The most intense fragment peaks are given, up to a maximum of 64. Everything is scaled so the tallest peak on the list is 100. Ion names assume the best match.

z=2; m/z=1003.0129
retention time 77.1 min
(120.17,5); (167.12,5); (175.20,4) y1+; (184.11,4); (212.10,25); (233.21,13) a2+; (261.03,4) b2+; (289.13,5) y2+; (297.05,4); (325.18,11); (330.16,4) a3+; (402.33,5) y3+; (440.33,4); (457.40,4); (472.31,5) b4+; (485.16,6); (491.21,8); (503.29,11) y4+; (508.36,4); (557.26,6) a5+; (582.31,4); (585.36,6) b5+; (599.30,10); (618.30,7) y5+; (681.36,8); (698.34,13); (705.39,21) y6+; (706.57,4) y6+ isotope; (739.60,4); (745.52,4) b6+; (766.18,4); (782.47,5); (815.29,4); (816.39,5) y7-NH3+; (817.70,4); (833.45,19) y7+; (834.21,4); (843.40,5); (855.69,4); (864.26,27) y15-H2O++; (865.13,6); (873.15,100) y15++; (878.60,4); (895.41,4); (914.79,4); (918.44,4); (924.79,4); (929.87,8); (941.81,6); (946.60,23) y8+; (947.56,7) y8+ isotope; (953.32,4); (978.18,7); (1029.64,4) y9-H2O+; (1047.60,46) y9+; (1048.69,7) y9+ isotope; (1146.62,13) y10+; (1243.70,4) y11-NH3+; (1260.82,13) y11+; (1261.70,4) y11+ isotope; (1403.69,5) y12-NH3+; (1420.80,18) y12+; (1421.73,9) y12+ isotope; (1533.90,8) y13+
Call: FLPNLC[Carbamidomethyl]NVTLQSDTLNR (prob. 99%)
Mods: carbamidomethylation on C6; Calculated monoisotopic mass: 2004.0099 Da; Mass error: +0.7 ppm; Explained intensity: 68%; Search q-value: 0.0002; Source protein: Large ribosomal subunit protein bL28 (rpmB, A9W6T5); Protein positions: 29-45; Taxon: Methylorubrum extorquens; Neutral mass: 2004.011 Da

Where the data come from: Sample organism: Methylorubrum extorquens PA1. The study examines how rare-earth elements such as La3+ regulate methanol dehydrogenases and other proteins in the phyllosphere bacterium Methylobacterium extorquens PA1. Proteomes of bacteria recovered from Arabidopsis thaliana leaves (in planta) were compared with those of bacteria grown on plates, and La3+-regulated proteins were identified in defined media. Recorded for this sample: strain: PA1; material: bacterial cells. The digestion used trypsin. Mass spectrometer: Orbitrap Fusion. Fragmentation method: HCD. Fragments were measured at unit resolution, so match them within 0.5 m/z.